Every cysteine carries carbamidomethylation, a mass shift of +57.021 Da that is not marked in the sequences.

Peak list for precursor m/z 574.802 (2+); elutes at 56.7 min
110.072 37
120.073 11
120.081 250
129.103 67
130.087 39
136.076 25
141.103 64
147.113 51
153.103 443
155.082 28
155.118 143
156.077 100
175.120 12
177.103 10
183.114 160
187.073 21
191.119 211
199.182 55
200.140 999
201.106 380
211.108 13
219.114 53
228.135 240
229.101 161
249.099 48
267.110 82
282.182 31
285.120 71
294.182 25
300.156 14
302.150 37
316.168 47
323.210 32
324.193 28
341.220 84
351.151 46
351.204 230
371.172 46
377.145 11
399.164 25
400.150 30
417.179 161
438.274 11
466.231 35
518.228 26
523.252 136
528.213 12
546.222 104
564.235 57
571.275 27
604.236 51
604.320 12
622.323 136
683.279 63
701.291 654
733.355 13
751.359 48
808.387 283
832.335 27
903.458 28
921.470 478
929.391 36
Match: NILGEVGDGFK (prob. 99%)
Theoretical neutral mass: 1147.5873 Da
Backbone bonds with an ion: 9 of 10
Protein: Complex I assembly factor ACAD9, mitochondrial (ACAD9, Q9H845)
Position in protein: 284-294
Organism: Homo sapiens
Precursor neutral mass: 1147.589 Da
Order not shown by the fragments: N1-I2
Annotated peaks: 147.113 is y1; 294.182 is y2; 351.204 is y3; 466.231 is y4; 523.252 is y5; 622.323 is y6; 751.359 is y7; 808.387 is y8; 921.470 is y9; 228.135 is b2; 341.220 is b3; 129.103 is y1-H2O; 130.087 is y1-NH3; 733.355 is y7-H2O; 903.458 is y9-H2O; 211.108 is b2-NH3; 323.210 is b3-H2O; 324.193 is b3-NH3; 200.140 is a2; 187.073 is internal GE; 300.156 is internal LGE; 377.145 is internal GDGF; 120.081 is immonium F

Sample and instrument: The sample was sourced from Homo sapiens. MS/MS fragmentation: HCD.